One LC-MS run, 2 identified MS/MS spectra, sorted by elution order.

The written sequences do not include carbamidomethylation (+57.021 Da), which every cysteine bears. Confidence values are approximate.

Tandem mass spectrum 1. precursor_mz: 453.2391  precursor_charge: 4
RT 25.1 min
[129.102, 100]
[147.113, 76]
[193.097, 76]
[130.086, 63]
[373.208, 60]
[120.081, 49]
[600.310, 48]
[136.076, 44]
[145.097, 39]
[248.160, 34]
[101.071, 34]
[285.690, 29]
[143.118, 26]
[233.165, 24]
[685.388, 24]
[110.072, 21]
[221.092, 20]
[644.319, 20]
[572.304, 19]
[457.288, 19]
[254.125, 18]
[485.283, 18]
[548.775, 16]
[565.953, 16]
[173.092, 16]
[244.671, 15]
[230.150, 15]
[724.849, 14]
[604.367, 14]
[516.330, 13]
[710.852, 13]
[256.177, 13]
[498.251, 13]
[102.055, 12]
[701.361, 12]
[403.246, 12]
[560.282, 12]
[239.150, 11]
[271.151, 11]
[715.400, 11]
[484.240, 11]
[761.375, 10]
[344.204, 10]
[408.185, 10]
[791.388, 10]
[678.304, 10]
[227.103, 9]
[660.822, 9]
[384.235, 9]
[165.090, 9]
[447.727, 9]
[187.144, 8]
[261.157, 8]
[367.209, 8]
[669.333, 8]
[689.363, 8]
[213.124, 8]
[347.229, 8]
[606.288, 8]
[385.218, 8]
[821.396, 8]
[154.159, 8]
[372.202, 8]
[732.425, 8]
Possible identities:
1) INRTLDTTGRMSSQTK at M+1 | 99%
Protein's organism: Mus musculus
Peak assignments: imm(Q) at 101.07, y1-H2O at 129.10, y1-NH3 at 130.09, y1 at 147.11, y2-H2O at 230.15, y2 at 248.16, b3-NH3 at 367.21, int(NRT) at 372.20, b3 at 384.24, y8++ at 447.73, a4 at 457.29, b4 at 485.28, y9++ at 498.25, y10++ at 548.78, y15+++ at 565.95, y11++ at 606.29

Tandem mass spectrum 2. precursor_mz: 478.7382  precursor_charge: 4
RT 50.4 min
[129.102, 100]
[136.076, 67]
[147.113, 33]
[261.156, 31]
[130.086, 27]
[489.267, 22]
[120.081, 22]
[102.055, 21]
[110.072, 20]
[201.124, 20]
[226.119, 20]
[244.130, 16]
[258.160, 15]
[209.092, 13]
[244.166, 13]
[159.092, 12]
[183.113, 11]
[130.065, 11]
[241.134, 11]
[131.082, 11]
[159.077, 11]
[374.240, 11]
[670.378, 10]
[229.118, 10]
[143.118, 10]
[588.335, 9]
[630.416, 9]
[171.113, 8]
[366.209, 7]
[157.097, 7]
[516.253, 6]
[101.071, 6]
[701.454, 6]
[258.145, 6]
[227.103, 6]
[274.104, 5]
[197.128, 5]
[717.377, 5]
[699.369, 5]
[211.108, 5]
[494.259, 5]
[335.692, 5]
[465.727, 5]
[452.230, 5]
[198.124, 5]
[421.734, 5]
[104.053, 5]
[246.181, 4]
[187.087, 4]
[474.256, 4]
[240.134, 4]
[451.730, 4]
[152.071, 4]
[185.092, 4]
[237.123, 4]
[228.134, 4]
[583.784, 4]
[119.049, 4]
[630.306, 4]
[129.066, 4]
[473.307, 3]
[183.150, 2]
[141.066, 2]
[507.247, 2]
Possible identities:
1) TGDKPRM[Oxidation]QTYEVDLNK at M+1 | 98%
Protein's organism: Mus musculus
Peak assignments: imm(Q) at 101.07, imm(E) at 102.06, imm(M) at 104.05, y1-H2O at 129.10, y1-NH3 at 130.09, y2++ at 131.08, imm(Y) at 136.08, b2-H2O at 141.07, y1 at 147.11, b2 at 159.08, y2-NH3 at 244.13, y2 at 261.16, b3 at 274.10, y3 at 374.24, b8++ at 465.73, y4 at 489.27, b9-H2O++ at 507.25, b9++ at 516.25, y5 at 588.34, int(PRM[Oxidation]QT) at 630.31, y6-H2O at 699.37, y6 at 717.38

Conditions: The sample originates from Mus musculus. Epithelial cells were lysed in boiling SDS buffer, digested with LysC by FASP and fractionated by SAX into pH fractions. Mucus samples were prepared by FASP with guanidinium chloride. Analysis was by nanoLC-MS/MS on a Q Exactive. Sample details: fraction: SAX fraction pH 11. Fragmentation type: HCD.